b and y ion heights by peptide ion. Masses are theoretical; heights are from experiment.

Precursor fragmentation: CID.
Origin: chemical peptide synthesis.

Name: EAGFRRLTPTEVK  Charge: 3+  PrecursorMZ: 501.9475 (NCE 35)
147.113 <10> "y1+" / 246.181 <208> "y2+" / 359.193 <10> "b6++" / 466.259 <10> "b8++" / 476.271 <10> "y4+" / 565.309 <73> "b10++" / 573.324 <31> "y5+" / 629.831 <1000> "b11++"
679.365 <333> "b12++" / 687.896 <62> "y12++"

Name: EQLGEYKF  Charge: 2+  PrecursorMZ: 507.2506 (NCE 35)
166.086 <270> "y1+" / 258.108 <90> "b2+" / 293.647 <30> "y4++" / 294.181 <320> "y2+" / 371.193 <50> "b3+" / 378.700 <230> "y6++" / 424.711 <50> "b7++" / 428.214 <50> "b4+"
442.729 <70> "y7++" / 457.245 <870> "y3+" / 557.257 <120> "b5+" / 586.287 <260> "y4+" / 643.309 <1000> "y5+" / 720.320 <70> "b6+" / 756.393 <550> "y6+" / 848.415 <140> "b7+"
884.451 <20> "y7+"

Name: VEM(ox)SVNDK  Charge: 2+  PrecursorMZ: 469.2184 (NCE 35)
147.113 <125> "y1+" / 229.118 <500> "b2+" / 262.140 <156> "y2+" / 355.163 <312> "y6++" / 376.183 <188> "y3+" / 419.684 <281> "y7++" / 463.186 <1000> "b4+" / 475.251 <62> "y4+"
562.283 <500> "y5+" / 676.297 <62> "b6+" / 709.319 <781> "y6+" / 791.324 <156> "b7+" / 838.361 <125> "y7+"

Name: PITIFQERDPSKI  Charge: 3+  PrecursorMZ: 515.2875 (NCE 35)
211.144 <40> "b2+" / 260.197 <10> "y2+" / 312.192 <20> "b3+" / 444.282 <160> "y4+" / 486.759 <20> "y8++" / 493.277 <40> "b8++" / 550.790 <110> "b9++" / 560.293 <60> "y9++"
616.835 <50> "y10++" / 642.833 <40> "b11++" / 667.359 <370> "y11++" / 706.880 <1000> "b12++" / 715.410 <30> "y6+" / 723.901 <80> "y12++"

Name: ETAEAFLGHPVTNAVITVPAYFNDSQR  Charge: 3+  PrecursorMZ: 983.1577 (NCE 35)
549.254 <60> "y9++" / 619.279 <10> "y5+" / 719.852 <30> "b14++" / 766.348 <30> "y6+" / 769.386 <50> "b15++" / 819.388 <20> "b8+" / 825.928 <80> "b16++" / 876.452 <110> "b17++"
925.986 <230> "b18++" / 929.411 <30> "y7+" / 956.447 <10> "b9+" / 1000.448 <10> "y8+" / 1097.501 <1000> "y9+" / 1165.097 <10> "b22++" / 1196.569 <30> "y10+" / 1279.632 <10> "b24++"
1297.617 <30> "y11+" / 1410.701 <10> "y12+" / 1850.965 <20> "b18+"

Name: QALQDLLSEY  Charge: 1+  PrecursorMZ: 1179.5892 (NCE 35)
398.156 <56> "y3+" / 441.246 <56> "b4+" / 511.240 <183> "y4+" / 556.273 <99> "b5+" / 624.324 <211> "y5+" / 669.357 <253> "b6+" / 739.351 <155> "y6+" / 782.441 <605> "b7+"
867.409 <578> "y7+" / 869.473 <338> "b8+" / 980.494 <873> "y8+" / 998.515 <1000> "b9+"